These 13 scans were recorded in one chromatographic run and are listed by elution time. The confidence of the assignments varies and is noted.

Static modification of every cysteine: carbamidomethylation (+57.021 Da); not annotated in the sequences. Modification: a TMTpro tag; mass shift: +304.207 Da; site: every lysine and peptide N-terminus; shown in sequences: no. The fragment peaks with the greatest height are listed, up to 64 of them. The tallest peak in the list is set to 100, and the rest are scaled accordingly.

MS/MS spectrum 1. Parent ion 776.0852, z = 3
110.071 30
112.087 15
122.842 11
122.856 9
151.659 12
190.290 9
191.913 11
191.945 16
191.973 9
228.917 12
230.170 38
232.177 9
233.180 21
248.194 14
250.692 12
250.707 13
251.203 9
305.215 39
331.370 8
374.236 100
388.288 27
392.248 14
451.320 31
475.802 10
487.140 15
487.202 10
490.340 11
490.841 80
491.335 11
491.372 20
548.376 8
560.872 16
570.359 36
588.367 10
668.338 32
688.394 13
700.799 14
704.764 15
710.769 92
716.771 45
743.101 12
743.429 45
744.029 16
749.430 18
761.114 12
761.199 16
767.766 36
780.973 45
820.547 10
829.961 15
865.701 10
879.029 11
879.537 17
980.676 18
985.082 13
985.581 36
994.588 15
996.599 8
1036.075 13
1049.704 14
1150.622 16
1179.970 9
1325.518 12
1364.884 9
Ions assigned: 490.841 y3²⁺; 780.973 y9-H3PO4²⁺; 743.429 precursor-H3PO4³⁺; 305.215 intact tag; 570.359 b3-H3PO4; 668.338 b3; 451.320 y1; 980.676 y3; 879.537 y11-H3PO4²⁺ M+1; 560.872 y5-H3PO4²⁺; 829.961 y9²⁺; 1049.704 y4-H3PO4; 879.029 y11-H3PO4²⁺
Proposed sequence: S[Phospho]PVPSQQAS[Phospho]PKK
Est. probability: 99%
Molecular formula: C78[13C]21H169N19[15N]6O33P2 | Intensity explained: 30% | Source protein: Protein piccolo (Pclo, Q9QYX7) | Measured neutral mass: 2325.234 Da

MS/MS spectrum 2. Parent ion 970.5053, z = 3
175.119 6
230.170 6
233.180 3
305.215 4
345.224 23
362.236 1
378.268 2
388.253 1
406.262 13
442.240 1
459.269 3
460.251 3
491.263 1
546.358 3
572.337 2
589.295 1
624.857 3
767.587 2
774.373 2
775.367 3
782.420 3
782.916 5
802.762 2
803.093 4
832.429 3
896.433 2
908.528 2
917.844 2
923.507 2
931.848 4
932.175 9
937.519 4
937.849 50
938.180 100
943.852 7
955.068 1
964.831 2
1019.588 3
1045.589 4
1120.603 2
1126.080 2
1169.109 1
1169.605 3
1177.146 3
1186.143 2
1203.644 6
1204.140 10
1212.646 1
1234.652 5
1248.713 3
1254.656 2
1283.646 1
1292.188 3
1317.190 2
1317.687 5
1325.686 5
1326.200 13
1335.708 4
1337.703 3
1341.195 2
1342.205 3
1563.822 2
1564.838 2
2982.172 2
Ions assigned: 938.180 precursor-H3PO4³⁺ M+1; 937.849 precursor-H3PO4³⁺; 345.224 y3; 406.262 b1; 1204.140 y16-H3PO4²⁺ M+1; 175.119 y1; 1203.644 y16-H3PO4²⁺; 782.916 y11²⁺ M+1; 305.215 intact tag; 1335.708 y9; 782.420 y11²⁺; 624.857 b6-H3PO4²⁺; 1248.713 b6-H3PO4; 459.269 y4; 1019.588 b10-H3PO4²⁺; 1177.146 b13-H3PO4²⁺; 572.337 b3-H3PO4; 774.373 y7; 1564.838 y11 M+1; 964.831 precursor-NH3³⁺; 1120.603 y14²⁺; 1563.822 y11; 378.268 a1; 442.240 y4-NH3; 955.068 b9-H3PO4²⁺
Proposed sequence: TPS[Phospho]KEDVEKEGEENGLR
Est. probability: 98%
Molecular formula: C102[13C]21H205N26[15N]6O45P | Intensity explained: 67% | Source protein: R3H domain-containing protein 2 (R3hdm2, Q80TM6) | Measured neutral mass: 2908.494 Da

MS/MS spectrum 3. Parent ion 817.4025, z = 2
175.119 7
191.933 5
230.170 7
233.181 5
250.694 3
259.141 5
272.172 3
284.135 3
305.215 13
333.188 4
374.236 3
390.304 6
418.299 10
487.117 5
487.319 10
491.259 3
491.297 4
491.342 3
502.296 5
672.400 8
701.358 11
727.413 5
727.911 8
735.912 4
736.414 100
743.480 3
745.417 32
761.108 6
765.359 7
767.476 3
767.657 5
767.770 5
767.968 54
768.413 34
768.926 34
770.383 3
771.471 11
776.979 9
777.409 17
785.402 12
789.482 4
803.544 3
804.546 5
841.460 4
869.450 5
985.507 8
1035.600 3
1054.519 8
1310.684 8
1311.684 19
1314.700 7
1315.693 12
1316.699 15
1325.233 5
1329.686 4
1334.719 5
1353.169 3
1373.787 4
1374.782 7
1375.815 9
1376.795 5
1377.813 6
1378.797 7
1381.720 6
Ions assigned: 768.413 precursor-H3PO4²⁺; 305.215 intact tag; 785.402 precursor-CH4SO²⁺; 771.471 b6-H3PO4; 701.358 y7-CH4SO; 418.299 b1; 487.319 b2-H3PO4; 672.400 b5-H3PO4; 985.507 y11-CH4SO; 765.359 y7; 175.119 y1; 390.304 a1; 869.450 b6; 259.141 y2-NH3; 770.383 b5
Proposed sequence: LS[Phospho]GGAVPSASM[Oxidation]TR
Est. probability: 90%
Molecular formula: C58[13C]7H114N17[15N]2O25PS | Intensity explained: 23% | Source protein: Protein NDRG4 (Ndrg4, Q8BTG7) | Measured neutral mass: 1632.790 Da

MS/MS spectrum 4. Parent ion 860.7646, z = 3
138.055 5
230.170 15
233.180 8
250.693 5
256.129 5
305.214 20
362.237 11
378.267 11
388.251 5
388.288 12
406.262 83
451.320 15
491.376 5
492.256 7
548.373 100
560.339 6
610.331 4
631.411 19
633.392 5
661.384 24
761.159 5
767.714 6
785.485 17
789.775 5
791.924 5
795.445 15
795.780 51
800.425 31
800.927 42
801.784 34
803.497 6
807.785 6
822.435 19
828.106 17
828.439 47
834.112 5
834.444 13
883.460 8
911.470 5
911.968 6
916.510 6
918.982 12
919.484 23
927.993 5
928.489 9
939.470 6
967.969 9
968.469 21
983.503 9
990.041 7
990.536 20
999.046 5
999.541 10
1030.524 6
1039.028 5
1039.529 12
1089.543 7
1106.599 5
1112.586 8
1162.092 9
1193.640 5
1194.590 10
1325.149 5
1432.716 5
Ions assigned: 548.373 y2; 406.262 b1; 828.439 precursor-H3PO4³⁺ M+1; 800.927 b13-H3PO4²⁺ M+1; 800.425 b13-H3PO4²⁺; 661.384 b4; 305.214 intact tag; 631.411 y3-H3PO4; 785.485 y5-H3PO4; 828.106 precursor-H3PO4³⁺; 451.320 y1; 1039.529 y17-H3PO4²⁺ M+1; 378.267 a1; 967.969 b16-H3PO4²⁺; 883.460 y5; 916.510 b7; 911.968 y14-H3PO4²⁺ M+1; 560.339 b3; 1039.028 y17-H3PO4²⁺; 256.129 internal PGT; 633.392 a4; 911.470 y14-H3PO4²⁺; 610.331 y8-H3PO4²⁺
Proposed sequence: TPGTPGTPSYPRT[Phospho]PGT[Phospho]PK
Est. probability: 95%
Molecular formula: C96[13C]14H178N24[15N]4O38P2 | Intensity explained: 54% | Source protein: Microtubule-associated protein 2 (Map2, P20357) | Measured neutral mass: 2579.272 Da

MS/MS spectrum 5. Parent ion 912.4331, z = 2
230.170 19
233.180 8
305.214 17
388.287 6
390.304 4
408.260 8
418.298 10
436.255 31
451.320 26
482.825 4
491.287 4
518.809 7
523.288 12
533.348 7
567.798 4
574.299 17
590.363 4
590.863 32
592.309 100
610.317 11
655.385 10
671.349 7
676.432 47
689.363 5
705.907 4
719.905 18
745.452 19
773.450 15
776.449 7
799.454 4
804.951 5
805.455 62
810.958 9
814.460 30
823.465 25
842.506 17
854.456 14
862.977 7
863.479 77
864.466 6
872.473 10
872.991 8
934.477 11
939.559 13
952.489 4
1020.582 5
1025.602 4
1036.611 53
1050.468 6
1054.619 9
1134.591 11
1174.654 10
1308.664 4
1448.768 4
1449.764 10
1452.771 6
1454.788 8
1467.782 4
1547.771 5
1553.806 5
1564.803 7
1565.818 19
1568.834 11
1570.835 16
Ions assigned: 592.309 b3-H3PO4; 1036.611 y7-H3PO4; 676.432 y3; 436.255 b1; 451.320 y1; 745.452 y4-H3PO4; 842.506 y5-H3PO4; 305.214 intact tag; 939.559 y6-H3PO4; 523.288 b2; 1134.591 y7; 408.260 a1; 518.809 y7-H3PO4²⁺; 1050.468 b7-H3PO4; 689.363 b4-H3PO4; 567.798 y7²⁺
Proposed sequence: MSS[Phospho]PPPS[Phospho]PQK
Est. probability: 99%
Molecular formula: C61[13C]14H126N14[15N]4O27P2S | Intensity explained: 39% | Source protein: Fibronectin type-III domain-containing protein 3A (Fndc3a, Q8BX90) | Measured neutral mass: 1822.852 Da

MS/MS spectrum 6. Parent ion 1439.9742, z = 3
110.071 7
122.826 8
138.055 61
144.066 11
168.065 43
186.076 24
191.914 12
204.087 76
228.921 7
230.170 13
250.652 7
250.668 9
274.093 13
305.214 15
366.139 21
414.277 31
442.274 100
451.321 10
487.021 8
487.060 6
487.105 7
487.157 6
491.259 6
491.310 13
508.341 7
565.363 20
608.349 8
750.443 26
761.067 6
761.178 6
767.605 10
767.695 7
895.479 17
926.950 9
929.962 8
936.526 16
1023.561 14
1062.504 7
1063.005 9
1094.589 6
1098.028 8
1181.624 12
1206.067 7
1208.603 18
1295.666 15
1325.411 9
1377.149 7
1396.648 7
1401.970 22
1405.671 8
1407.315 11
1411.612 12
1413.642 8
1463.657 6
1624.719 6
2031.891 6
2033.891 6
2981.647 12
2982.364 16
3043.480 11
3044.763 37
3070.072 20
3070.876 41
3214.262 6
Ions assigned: 442.274 b1; 414.277 a1; 750.443 y5; 565.363 y3; 936.526 y6; 305.214 intact tag; 1295.666 y10; 1023.561 y7; 491.310 y2-NH3; 1181.624 y9; 1411.612 b9-H3PO4; 1407.315 precursor-H3PO4³⁺; 451.321 y1; 1063.005 y19²⁺ M+1; 608.349 b3-H3PO4; 1098.028 y20²⁺; 110.071 imm. H; 508.341 y2; 1062.504 y19²⁺; 1396.648 y26-NH3²⁺; 1624.719 b12-H3PO4; 1094.589 y8
Proposed sequence: HPS[Phospho]WEEEDDGGVWNTAGSQGSTSSHNSASWGQGGK
Est. probability: 90%
Molecular formula: C167[13C]14H264N49[15N]4O68P | Intensity explained: 36% | Source protein: Trinucleotide repeat-containing gene 6B protein (Tnrc6b, Q8BKI2) | Measured neutral mass: 4316.901 Da

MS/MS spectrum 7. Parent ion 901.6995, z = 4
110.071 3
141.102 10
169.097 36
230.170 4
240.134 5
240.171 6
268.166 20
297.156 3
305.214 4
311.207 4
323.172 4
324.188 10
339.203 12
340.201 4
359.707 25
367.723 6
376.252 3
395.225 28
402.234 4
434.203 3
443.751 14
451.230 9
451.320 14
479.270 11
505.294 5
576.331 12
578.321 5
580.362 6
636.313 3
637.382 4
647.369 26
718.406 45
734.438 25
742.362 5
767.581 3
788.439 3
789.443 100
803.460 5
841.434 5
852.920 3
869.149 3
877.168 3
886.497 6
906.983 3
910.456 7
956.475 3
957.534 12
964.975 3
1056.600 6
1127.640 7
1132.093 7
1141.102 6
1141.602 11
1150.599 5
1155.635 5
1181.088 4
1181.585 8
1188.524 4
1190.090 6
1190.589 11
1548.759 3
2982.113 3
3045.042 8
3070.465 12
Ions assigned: 789.443 b6; 718.406 b5; 169.097 internal AP; 647.369 b4; 734.438 y4; 268.166 internal PAV; 451.320 y1; 576.331 b3; 339.203 internal APAV; 957.534 b8; 1190.589 y21-H3PO4²⁺ M+1; 141.102 internal AP-CO; 451.230 internal PGPAQ; 1127.640 b10; 1056.600 b9; 886.497 b7; 1190.090 y21-H3PO4²⁺; 367.723 y4²⁺; 580.362 y2; 803.460 y5-H3PO4; 240.134 internal AAP; 505.294 b2; 305.214 intact tag; 402.234 y5-H3PO4²⁺; 637.382 y3; 323.172 internal APGP; 636.313 y9²⁺; 297.156 internal PAQ; 376.252 b1; 964.975 y16-H3PO4²⁺; 110.071 imm. H
Proposed sequence: AEAAAAPAVAPGPAQPGHVS[Phospho]PTPATTS[Phospho]PGEK
Est. probability: 65%
Alternatives: AEAAAAPAVAPGPAQPGHVSPT[Phospho]PATTS[Phospho]PGEK - 25%
Source protein: Numb-like protein (Numbl, O08919) | Measured neutral mass: 3602.769 Da

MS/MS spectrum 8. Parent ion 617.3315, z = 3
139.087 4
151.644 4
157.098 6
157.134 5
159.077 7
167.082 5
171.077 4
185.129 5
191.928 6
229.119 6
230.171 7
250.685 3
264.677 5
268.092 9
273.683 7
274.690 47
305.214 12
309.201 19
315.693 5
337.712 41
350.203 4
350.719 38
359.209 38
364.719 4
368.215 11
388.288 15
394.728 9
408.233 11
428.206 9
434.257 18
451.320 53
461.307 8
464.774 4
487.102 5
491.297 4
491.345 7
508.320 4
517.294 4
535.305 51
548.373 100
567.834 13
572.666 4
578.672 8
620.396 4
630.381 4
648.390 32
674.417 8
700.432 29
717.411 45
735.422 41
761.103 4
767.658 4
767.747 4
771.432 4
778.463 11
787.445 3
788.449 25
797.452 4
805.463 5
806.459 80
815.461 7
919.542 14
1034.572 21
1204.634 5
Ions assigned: 548.373 y2; 806.459 b5; 451.320 y1; 535.305 b2; 274.690 y2²⁺; 717.411 b4-H2O; 735.422 b4; 648.390 b3; 788.449 b5-H2O; 1034.572 b7; 309.201 y3-H3PO4²⁺; 434.257 b1; 919.542 b6; 305.214 intact tag; 778.463 a5; 159.077 internal SA; 229.119 internal ID; 185.129 internal AI; 157.134 internal AI-CO; 1204.634 b9-H3PO4; 620.396 a3; 517.294 b2-H2O; 630.381 b3-H2O
Proposed sequence: ETISAIDTS[Phospho]PK
Est. probability: 98%
Molecular formula: C65[13C]14H135N14[15N]4O29P | Intensity explained: 62% | Source protein: Protein shisa-6 (Shisa6, Q3UH99) | Measured neutral mass: 1848.973 Da

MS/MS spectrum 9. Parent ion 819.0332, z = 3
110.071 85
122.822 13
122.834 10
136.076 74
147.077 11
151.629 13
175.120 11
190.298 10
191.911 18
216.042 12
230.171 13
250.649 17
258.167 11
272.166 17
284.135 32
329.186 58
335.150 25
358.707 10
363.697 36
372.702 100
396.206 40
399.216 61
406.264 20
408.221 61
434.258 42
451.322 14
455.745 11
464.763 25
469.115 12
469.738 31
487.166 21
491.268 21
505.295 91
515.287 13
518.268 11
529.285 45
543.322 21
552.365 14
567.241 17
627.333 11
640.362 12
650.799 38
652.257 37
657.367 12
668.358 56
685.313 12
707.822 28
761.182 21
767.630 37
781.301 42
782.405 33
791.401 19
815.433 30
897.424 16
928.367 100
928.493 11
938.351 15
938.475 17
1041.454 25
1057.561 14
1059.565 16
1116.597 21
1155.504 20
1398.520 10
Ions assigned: 372.702 b4²⁺; 928.367 y7; 110.071 imm. H; 136.076 imm. Y; 408.221 b5²⁺; 399.216 b5-H2O²⁺; 329.186 b3²⁺; 529.285 b7²⁺; 781.301 y6; 650.799 b8²⁺; 652.257 y5; 363.697 b4-H2O²⁺; 815.433 b5; 707.822 b9²⁺; 1041.454 y8; 464.763 b6²⁺; 335.150 y2; 543.322 b2; 1155.504 y9; 406.264 b1; 272.166 b2²⁺; 1057.561 b7; 216.042 imm. Y(ph); 657.367 b3; 175.120 y1; 1398.520 y10
Proposed sequence: THNSALEY[Phospho]NIFEGMECR
Est. probability: 99%
Molecular formula: C95[13C]7H157N26[15N]2O36PS2 | Intensity explained: 56% | Source protein: Dihydropyrimidinase-related protein 2 (Dpysl2, O08553) | Measured neutral mass: 2454.078 Da

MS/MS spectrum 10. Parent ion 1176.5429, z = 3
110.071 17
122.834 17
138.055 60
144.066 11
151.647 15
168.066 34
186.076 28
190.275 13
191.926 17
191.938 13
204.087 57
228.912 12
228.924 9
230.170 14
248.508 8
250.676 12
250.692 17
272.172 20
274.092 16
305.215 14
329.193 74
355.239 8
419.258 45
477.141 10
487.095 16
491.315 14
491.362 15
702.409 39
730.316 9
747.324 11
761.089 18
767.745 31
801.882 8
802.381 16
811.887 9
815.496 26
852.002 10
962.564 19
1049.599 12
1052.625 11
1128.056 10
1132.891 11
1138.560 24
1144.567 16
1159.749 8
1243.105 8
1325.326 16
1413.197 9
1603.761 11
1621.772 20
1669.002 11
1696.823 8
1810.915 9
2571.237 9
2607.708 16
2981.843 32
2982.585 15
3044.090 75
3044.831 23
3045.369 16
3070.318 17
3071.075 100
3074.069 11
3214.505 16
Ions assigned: 329.193 y3; 419.258 b1; 702.409 b4; 815.496 b5; 272.172 y2; 962.564 b6; 110.071 imm. H; 305.215 intact tag; 1049.599 b7; 747.324 y7; 1696.823 b13
Proposed sequence: NPSVIFSSCGDLDLPEHQTS[Phospho]LVSSEDGPR
Est. probability: 60%
Alternatives: NPSVIFSSCGDLDLPEHQT[Phospho]SLVSSEDGPR - 20%
Measured neutral mass: 3526.607 Da

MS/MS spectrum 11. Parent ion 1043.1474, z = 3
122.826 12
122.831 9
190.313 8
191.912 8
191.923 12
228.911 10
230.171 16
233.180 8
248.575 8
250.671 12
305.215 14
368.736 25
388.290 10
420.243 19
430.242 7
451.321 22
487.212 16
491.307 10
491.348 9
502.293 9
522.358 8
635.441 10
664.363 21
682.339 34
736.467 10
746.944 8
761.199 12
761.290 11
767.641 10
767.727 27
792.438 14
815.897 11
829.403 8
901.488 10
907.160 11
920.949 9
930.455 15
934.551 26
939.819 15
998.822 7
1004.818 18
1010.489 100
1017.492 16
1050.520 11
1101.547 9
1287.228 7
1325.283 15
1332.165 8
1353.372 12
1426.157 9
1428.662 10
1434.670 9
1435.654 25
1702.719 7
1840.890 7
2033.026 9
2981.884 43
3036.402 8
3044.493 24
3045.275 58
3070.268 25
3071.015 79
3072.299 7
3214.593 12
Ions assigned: 1010.489 precursor-H3PO4³⁺; 682.339 b3; 368.736 y3²⁺; 451.321 y1; 664.363 y8²⁺; 420.243 b1; 1017.492 b6; 930.455 b5; 305.215 intact tag; 736.467 y3; 920.949 y13-H3PO4²⁺; 829.403 b4; 1840.890 y13-H3PO4
Proposed sequence: DFDFTSTAAS[Phospho]EEDLFSEDERK
Est. probability: 85%
Molecular formula: C120[13C]14H202N27[15N]4O52P | Intensity explained: 29% | Source protein: Cysteine protease ATG4C (Atg4c, Q811C2) | Measured neutral mass: 3126.420 Da

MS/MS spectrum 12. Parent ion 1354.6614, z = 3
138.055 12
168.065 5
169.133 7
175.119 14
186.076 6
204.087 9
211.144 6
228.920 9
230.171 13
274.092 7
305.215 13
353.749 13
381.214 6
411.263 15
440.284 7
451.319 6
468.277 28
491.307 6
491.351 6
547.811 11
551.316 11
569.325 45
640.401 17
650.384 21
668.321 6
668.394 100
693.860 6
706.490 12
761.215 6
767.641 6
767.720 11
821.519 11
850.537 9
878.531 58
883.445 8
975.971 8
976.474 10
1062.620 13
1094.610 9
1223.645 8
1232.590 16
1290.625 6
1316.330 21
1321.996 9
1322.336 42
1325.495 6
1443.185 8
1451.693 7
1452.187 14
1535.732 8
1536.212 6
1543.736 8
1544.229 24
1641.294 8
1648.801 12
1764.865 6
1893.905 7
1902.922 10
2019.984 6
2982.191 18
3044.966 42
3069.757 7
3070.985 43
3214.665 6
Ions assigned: 668.394 b3; 878.531 b5; 569.325 b2; 1322.336 precursor-H3PO4³⁺ M+1; 468.277 b1; 1544.229 y26-H3PO4²⁺ M+1; 650.384 b3-H2O; 640.401 a3; 411.263 y4²⁺; 175.119 y1; 1452.187 y24-H3PO4²⁺ M+1; 1062.620 b7; 305.215 intact tag; 353.749 y3²⁺; 706.490 y3; 1648.801 y28-H3PO4²⁺; 547.811 y7²⁺; 551.316 b2-H2O; 821.519 y4; 976.474 y15²⁺ M+1; 1321.996 precursor-H3PO4³⁺; 850.537 a5; 1094.610 y7; 1543.736 y26-H3PO4²⁺; 1223.645 y8; 975.971 y15²⁺; 1451.693 y24-H3PO4²⁺; 1893.905 y14; 440.284 a1; 211.144 internal PL; 1764.865 y13; 381.214 internal PSPV; 2019.984 y16-H3PO4; 693.860 y9²⁺
Proposed sequence: YTVPLPSPVQDSENLS[Phospho]GESGSFYEGTDDKVR
Est. probability: 50%
Alternatives: YTVPLPSPVQDS[Phospho]ENLSGESGSFYEGTDDKVR - 40%
Source protein: Microtubule-associated protein 2 (Map2, P20357) | Measured neutral mass: 4060.962 Da

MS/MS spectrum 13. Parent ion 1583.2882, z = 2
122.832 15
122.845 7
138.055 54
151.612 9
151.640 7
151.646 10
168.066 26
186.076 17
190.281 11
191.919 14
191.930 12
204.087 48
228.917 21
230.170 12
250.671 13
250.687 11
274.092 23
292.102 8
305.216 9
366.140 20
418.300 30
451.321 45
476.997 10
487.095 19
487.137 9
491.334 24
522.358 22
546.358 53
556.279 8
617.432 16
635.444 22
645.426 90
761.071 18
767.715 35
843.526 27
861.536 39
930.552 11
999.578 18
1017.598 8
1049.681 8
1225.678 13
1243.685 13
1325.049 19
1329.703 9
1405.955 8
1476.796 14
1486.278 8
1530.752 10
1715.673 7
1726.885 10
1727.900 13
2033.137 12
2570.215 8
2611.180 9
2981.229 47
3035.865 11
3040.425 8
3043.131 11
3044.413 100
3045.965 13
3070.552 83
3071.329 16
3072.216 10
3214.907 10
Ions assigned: 645.426 b3; 546.358 b2; 451.321 y1; 861.536 y5; 418.300 b1; 843.526 b5; 522.358 y2; 635.444 y3; 617.432 a3; 1727.900 b13-H3PO4 M+1; 1243.685 y9-H3PO4; 930.552 y6-H3PO4; 1726.885 b13-H3PO4; 1329.703 b9; 305.216 intact tag; 1017.598 y7-H3PO4
Proposed sequence: LQVPTPEEMSNLT[Phospho]PESS[Phospho]PELAK
Est. probability: 60%
Alternatives: LQVPTPEEMS[Phospho]NLTPESS[Phospho]PELAK - 25%
Source protein: Serine/threonine-protein kinase BRSK2 (Brsk2, Q69Z98) | Measured neutral mass: 3164.562 Da

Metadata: Sample species: Mus musculus. Experimental condition: material: whole brain; time: postnatal day 21; extract: phosphopeptide immunoaffinity enrichment. Proteolysis was carried out with trypsin. Peptides were fragmented with HCD and the spectra were recorded on Orbitrap Fusion.